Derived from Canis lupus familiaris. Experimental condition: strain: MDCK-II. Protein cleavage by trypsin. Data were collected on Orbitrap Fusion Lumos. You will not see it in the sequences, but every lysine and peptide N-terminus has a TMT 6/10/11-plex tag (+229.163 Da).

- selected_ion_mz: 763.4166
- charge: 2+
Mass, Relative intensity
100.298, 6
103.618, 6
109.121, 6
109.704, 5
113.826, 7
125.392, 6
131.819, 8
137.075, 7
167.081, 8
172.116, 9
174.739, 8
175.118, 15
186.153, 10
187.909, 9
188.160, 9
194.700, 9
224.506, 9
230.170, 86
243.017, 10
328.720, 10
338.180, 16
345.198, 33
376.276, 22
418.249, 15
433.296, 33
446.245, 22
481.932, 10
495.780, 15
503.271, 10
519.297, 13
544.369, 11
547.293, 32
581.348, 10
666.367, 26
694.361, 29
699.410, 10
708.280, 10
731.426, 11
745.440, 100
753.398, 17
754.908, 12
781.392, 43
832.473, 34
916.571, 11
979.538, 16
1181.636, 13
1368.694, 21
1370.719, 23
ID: DTTFSPNTGK, 0.99
Mods: only the fixed ones
Formula: C61[13C]8H110N14[15N]2O22
Calculated monoisotopic mass: 1524.8190 Da
Stretches of unproven order: P6-T8
Marked peaks: {"230.17": "cleaved tag", "345.20": "b1", "376.28": "y1", "418.25": "a2", "433.30": "y2", "446.25": "b2", "519.30": "a3", "547.29": "b3", "666.37": "a4", "694.36": "b4", "745.44": "y5", "753.40": "a5", "754.91": "p-NH3²⁺", "781.39": "b5", "832.47": "y6", "979.54": "y7", "1181.64": "y9"}